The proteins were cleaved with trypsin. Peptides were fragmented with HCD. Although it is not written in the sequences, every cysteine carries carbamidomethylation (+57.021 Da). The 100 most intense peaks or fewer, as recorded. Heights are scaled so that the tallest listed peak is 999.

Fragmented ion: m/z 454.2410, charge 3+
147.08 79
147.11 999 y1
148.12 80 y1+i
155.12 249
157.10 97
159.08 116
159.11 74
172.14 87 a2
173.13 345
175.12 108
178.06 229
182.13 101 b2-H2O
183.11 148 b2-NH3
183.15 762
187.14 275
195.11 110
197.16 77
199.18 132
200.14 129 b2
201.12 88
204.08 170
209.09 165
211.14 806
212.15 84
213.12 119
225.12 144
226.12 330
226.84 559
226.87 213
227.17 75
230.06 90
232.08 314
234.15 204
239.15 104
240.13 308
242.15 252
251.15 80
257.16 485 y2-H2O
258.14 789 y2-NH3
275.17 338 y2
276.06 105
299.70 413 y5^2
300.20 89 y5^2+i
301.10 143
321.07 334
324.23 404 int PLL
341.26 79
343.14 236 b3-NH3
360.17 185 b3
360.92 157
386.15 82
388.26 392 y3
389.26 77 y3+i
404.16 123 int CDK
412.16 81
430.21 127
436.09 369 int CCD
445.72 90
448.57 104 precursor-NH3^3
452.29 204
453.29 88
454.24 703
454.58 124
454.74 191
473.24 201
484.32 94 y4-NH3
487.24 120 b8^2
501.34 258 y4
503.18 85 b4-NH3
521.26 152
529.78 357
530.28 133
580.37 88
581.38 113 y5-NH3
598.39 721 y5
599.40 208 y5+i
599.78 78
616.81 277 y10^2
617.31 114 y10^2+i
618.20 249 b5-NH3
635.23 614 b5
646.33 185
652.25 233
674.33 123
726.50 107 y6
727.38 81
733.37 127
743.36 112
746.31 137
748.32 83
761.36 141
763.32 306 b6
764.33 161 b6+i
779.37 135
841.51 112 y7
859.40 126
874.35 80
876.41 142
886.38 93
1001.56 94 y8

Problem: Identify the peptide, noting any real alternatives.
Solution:
#1 KACCDKPLLQK	high